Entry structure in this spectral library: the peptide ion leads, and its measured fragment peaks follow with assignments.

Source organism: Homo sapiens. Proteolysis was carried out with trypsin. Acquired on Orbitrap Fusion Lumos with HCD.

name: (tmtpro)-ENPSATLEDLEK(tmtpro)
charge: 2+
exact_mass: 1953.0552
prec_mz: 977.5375
x: [178.406, 178.413, 230.170, 305.214, 433.273, 434.257, 451.320, 476.316, 548.300, 573.331, 580.362, 662.292, 662.794, 693.446, 719.335, 763.475, 763.976, 803.418, 808.472, 904.468, 937.515, 945.969, 969.030, 1146.595, 1147.597, 1151.647, 1152.650, 1223.688, 1261.621, 1262.624, 1300.664, 1406.767, 1407.771, 1504.754, 1521.813, 1725.900, 1792.935, 1793.936, 1797.937, 1799.943]
I: [1.000, 0.264, 0.178, 0.179, 0.132, 0.320, 0.346, 0.169, 0.431, 0.129, 0.182, 0.105, 0.253, 0.275, 0.091, 0.092, 0.100, 0.120, 0.125, 0.144, 0.129, 0.184, 0.207, 0.087, 0.120, 0.091, 0.128, 0.087, 0.168, 0.246, 0.098, 0.135, 0.370, 0.181, 0.162, 0.102, 0.121, 0.378, 0.271, 0.402]
annotation: [null, null, null, "cleaved tag", null, "b1", "y1", null, "b2", null, "y2", null, null, "y3", null, null, null, "b5", "y4", "b6", "y5", null, null, "b8", "b8 13C", "y7", "y7 13C", null, "b9", "b9 13C", null, "y10", null, null, null, null, null, null, null, null]
Est. probability: 0.99

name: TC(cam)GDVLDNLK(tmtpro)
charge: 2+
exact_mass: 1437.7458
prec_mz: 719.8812
x: [119.082, 149.494, 149.504, 149.513, 149.519, 149.523, 149.529, 149.534, 149.539, 149.544, 149.550, 149.555, 149.560, 149.565, 149.570, 149.575, 149.579, 149.585, 149.594, 178.405, 178.412, 227.048, 228.098, 234.090, 262.085, 333.086, 404.159, 416.123, 432.154, 434.134, 451.320, 505.207, 515.191, 533.202, 564.404, 678.446, 793.473, 906.557, 1005.625, 1177.672]
I: [0.204, 0.095, 0.117, 0.169, 0.171, 0.268, 0.345, 0.272, 0.725, 0.900, 0.458, 0.294, 0.357, 0.196, 0.197, 0.119, 0.100, 0.108, 0.109, 0.273, 0.126, 0.118, 0.100, 0.096, 0.408, 0.376, 0.110, 0.121, 0.093, 0.515, 1.000, 0.162, 0.122, 0.141, 0.399, 0.534, 0.780, 0.751, 0.128, 0.198]
annotation: [null, null, null, null, null, null, null, null, null, null, null, null, null, null, null, null, null, null, null, null, null, null, null, "a2", "b2", "int. C(cam)GD", null, "b4-H2O", "int. C(cam)GDV", "b4", "y1", "a5", "b5-H2O", "b5", "y2", "y3", "y4", "y5", "y6", "y8"]
Est. probability: 0.99